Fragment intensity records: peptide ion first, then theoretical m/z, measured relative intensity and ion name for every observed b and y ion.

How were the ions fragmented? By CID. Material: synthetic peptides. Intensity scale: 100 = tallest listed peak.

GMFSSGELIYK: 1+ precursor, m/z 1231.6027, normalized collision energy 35
mz = 423.26, ab = 15, assignment = y3
mz = 510.20, ab = 5, assignment = b5
mz = 536.34, ab = 53, assignment = y4
mz = 567.22, ab = 7, assignment = b6
mz = 665.39, ab = 10, assignment = y5
mz = 696.27, ab = 17, assignment = b7
mz = 722.41, ab = 30, assignment = y6
mz = 809.35, ab = 100, assignment = b8
mz = 896.47, ab = 32, assignment = y8
mz = 922.43, ab = 75, assignment = b9
mz = 1043.54, ab = 35, assignment = y9
mz = 1085.50, ab = 40, assignment = b10
mz = 1174.58, ab = 3, assignment = y10

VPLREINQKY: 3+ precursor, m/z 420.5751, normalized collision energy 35
mz = 182.08, ab = 3, assignment = y1
mz = 197.13, ab = 2, assignment = b2
mz = 354.72, ab = 3, assignment = b6(2+)
mz = 411.75, ab = 5, assignment = b7(2+)
mz = 475.77, ab = 2, assignment = b8(2+)
mz = 532.30, ab = 29, assignment = y8(2+)
mz = 539.82, ab = 3, assignment = b9(2+)
mz = 552.28, ab = 3, assignment = y4
mz = 580.82, ab = 100, assignment = y9(2+)

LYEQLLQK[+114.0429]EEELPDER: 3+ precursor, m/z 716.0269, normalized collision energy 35
mz = 258.62, ab = 3, assignment = y4(2+)
mz = 277.15, ab = 7, assignment = b2
mz = 304.16, ab = 10, assignment = y2
mz = 315.17, ab = 2, assignment = y5(2+)
mz = 406.20, ab = 4, assignment = b3
mz = 419.19, ab = 2, assignment = y3
mz = 508.73, ab = 2, assignment = y8(2+)
mz = 516.24, ab = 100, assignment = y4
mz = 534.26, ab = 7, assignment = b4
mz = 565.81, ab = 2, assignment = b8(2+)
mz = 629.33, ab = 44, assignment = y5
mz = 630.34, ab = 35, assignment = b9(2+)
mz = 647.34, ab = 16, assignment = b5
mz = 693.83, ab = 23, assignment = y10(2+)
mz = 694.86, ab = 10, assignment = b10(2+)
mz = 750.37, ab = 16, assignment = y11(2+)
mz = 758.37, ab = 23, assignment = y6
mz = 759.38, ab = 32, assignment = b11(2+)
mz = 760.42, ab = 31, assignment = b6
mz = 806.91, ab = 20, assignment = y12(2+)
mz = 815.92, ab = 15, assignment = b12(2+)
mz = 864.45, ab = 1, assignment = b13(2+)
mz = 870.94, ab = 34, assignment = y13(2+)
mz = 887.41, ab = 15, assignment = y7
mz = 888.48, ab = 24, assignment = b7
mz = 935.46, ab = 26, assignment = y14(2+)
mz = 986.48, ab = 2, assignment = b15(2+)
mz = 1016.45, ab = 8, assignment = y8
mz = 1130.62, ab = 4, assignment = b8
mz = 1259.66, ab = 3, assignment = b9

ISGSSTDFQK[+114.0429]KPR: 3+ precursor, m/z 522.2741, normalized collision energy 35
mz = 201.12, ab = 6, assignment = b2
mz = 459.27, ab = 5, assignment = y6(2+)
mz = 567.31, ab = 2, assignment = y8(2+)
mz = 610.82, ab = 6, assignment = y9(2+)
mz = 654.34, ab = 3, assignment = y10(2+)
mz = 682.85, ab = 100, assignment = y11(2+)
mz = 726.37, ab = 75, assignment = y12(2+)

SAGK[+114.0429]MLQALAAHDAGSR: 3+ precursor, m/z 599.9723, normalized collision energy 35
mz = 253.12, ab = 2, assignment = y5(2+)
mz = 319.17, ab = 2, assignment = y3
mz = 321.65, ab = 15, assignment = y6(2+)
mz = 357.17, ab = 8, assignment = y7(2+)
mz = 390.21, ab = 21, assignment = y4
mz = 392.69, ab = 17, assignment = y8(2+)
mz = 415.71, ab = 2, assignment = b7(2+)
mz = 449.23, ab = 12, assignment = y9(2+)
mz = 451.23, ab = 4, assignment = b8(2+)
mz = 458.24, ab = 21, assignment = b4
mz = 484.75, ab = 19, assignment = y10(2+)
mz = 505.24, ab = 19, assignment = y5
mz = 507.77, ab = 6, assignment = b9(2+)
mz = 543.29, ab = 8, assignment = b10(2+)
mz = 548.78, ab = 21, assignment = y11(2+)
mz = 578.81, ab = 12, assignment = b11(2+)
mz = 589.28, ab = 12, assignment = b5
mz = 605.32, ab = 10, assignment = y12(2+)
mz = 642.30, ab = 31, assignment = y6
mz = 647.34, ab = 6, assignment = b12(2+)
mz = 670.84, ab = 100, assignment = y13(2+)
mz = 702.36, ab = 10, assignment = b6
mz = 704.85, ab = 15, assignment = b13(2+)
mz = 713.33, ab = 25, assignment = y7
mz = 740.37, ab = 4, assignment = b14(2+)
mz = 768.88, ab = 8, assignment = b15(2+)
mz = 784.37, ab = 33, assignment = y8
mz = 791.91, ab = 19, assignment = y14(2+)
mz = 812.40, ab = 4, assignment = b16(2+)
mz = 820.42, ab = 85, assignment = y15(2+)
mz = 830.42, ab = 4, assignment = b7
mz = 855.94, ab = 2, assignment = y16(2+)
mz = 897.45, ab = 6, assignment = y9
mz = 901.46, ab = 4, assignment = b8
mz = 968.49, ab = 6, assignment = y10
mz = 1014.54, ab = 2, assignment = b9

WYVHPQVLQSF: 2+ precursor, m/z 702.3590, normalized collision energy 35
mz = 253.12, ab = 100, assignment = y2
mz = 381.18, ab = 65, assignment = y3
mz = 406.20, ab = 27, assignment = b6(2+)
mz = 449.22, ab = 1, assignment = b3
mz = 478.25, ab = 1, assignment = y8(2+)
mz = 494.26, ab = 29, assignment = y4
mz = 512.27, ab = 2, assignment = b8(2+)
mz = 527.79, ab = 2, assignment = y9(2+)
mz = 576.30, ab = 6, assignment = b9(2+)
mz = 586.28, ab = 2, assignment = b4
mz = 609.32, ab = 91, assignment = y10(2+)
mz = 619.82, ab = 47, assignment = b10(2+)
mz = 683.33, ab = 2, assignment = b5
mz = 721.39, ab = 6, assignment = y6
mz = 910.46, ab = 21, assignment = b7
mz = 1023.54, ab = 99, assignment = b8
mz = 1151.60, ab = 90, assignment = b9
mz = 1238.63, ab = 38, assignment = b10

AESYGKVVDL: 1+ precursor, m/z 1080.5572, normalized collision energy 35
mz = 451.18, ab = 4, assignment = b4
mz = 508.20, ab = 6, assignment = b5
mz = 573.36, ab = 5, assignment = y5
mz = 630.38, ab = 11, assignment = y6
mz = 636.30, ab = 26, assignment = b6
mz = 735.37, ab = 100, assignment = b7
mz = 793.45, ab = 8, assignment = y7
mz = 834.44, ab = 96, assignment = b8
mz = 880.48, ab = 29, assignment = y8
mz = 949.46, ab = 97, assignment = b9

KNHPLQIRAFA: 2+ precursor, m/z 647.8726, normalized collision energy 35
mz = 380.20, ab = 16, assignment = b3
mz = 458.27, ab = 5, assignment = y8(2+)
mz = 464.26, ab = 5, assignment = y4
mz = 526.80, ab = 16, assignment = y9(2+)
mz = 577.35, ab = 11, assignment = y5
mz = 583.83, ab = 42, assignment = y10(2+)
mz = 603.35, ab = 53, assignment = b10(2+)
mz = 705.40, ab = 11, assignment = y6
mz = 818.49, ab = 11, assignment = y7
mz = 831.48, ab = 47, assignment = b7
mz = 915.54, ab = 100, assignment = y8
mz = 1052.60, ab = 16, assignment = y9

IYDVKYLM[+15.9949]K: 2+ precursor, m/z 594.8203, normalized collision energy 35
mz = 277.15, ab = 25, assignment = b2
mz = 294.15, ab = 10, assignment = y2
mz = 392.18, ab = 60, assignment = b3
mz = 399.23, ab = 20, assignment = y6(2+)
mz = 407.23, ab = 15, assignment = y3
mz = 456.75, ab = 55, assignment = y7(2+)
mz = 491.25, ab = 15, assignment = b4
mz = 521.77, ab = 10, assignment = b8(2+)
mz = 538.28, ab = 100, assignment = y8(2+)
mz = 570.30, ab = 50, assignment = y4
mz = 619.34, ab = 5, assignment = b5
mz = 698.39, ab = 50, assignment = y5
mz = 782.41, ab = 10, assignment = b6
mz = 797.46, ab = 50, assignment = y6
mz = 895.49, ab = 15, assignment = b7
mz = 912.49, ab = 100, assignment = y7
mz = 1042.53, ab = 20, assignment = b8
mz = 1075.55, ab = 10, assignment = y8

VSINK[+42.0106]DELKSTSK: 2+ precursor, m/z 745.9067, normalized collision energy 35
mz = 234.14, ab = 5, assignment = y2
mz = 300.19, ab = 3, assignment = b3
mz = 332.21, ab = 1, assignment = y6(2+)
mz = 335.19, ab = 9, assignment = y3
mz = 350.19, ab = 1, assignment = b6(2+)
mz = 396.73, ab = 1, assignment = y7(2+)
mz = 414.23, ab = 4, assignment = b4
mz = 422.22, ab = 45, assignment = y4
mz = 471.25, ab = 2, assignment = b8(2+)
mz = 535.30, ab = 2, assignment = b9(2+)
mz = 539.29, ab = 8, assignment = y9(2+)
mz = 550.32, ab = 27, assignment = y5
mz = 578.81, ab = 4, assignment = b10(2+)
mz = 584.34, ab = 9, assignment = b5
mz = 596.31, ab = 60, assignment = y10(2+)
mz = 629.34, ab = 1, assignment = b11(2+)
mz = 652.86, ab = 100, assignment = y11(2+)
mz = 663.40, ab = 25, assignment = y6
mz = 672.85, ab = 3, assignment = b12(2+)
mz = 696.37, ab = 74, assignment = y12(2+)
mz = 699.37, ab = 19, assignment = b6
mz = 792.45, ab = 40, assignment = y7
mz = 828.41, ab = 8, assignment = b7
mz = 907.47, ab = 64, assignment = y8
mz = 941.49, ab = 13, assignment = b8
mz = 1069.59, ab = 10, assignment = b9
mz = 1077.58, ab = 29, assignment = y9
mz = 1156.62, ab = 11, assignment = b10
mz = 1191.62, ab = 44, assignment = y10
mz = 1257.67, ab = 14, assignment = b11
mz = 1304.71, ab = 6, assignment = y11
mz = 1344.70, ab = 11, assignment = b12
mz = 1391.74, ab = 2, assignment = y12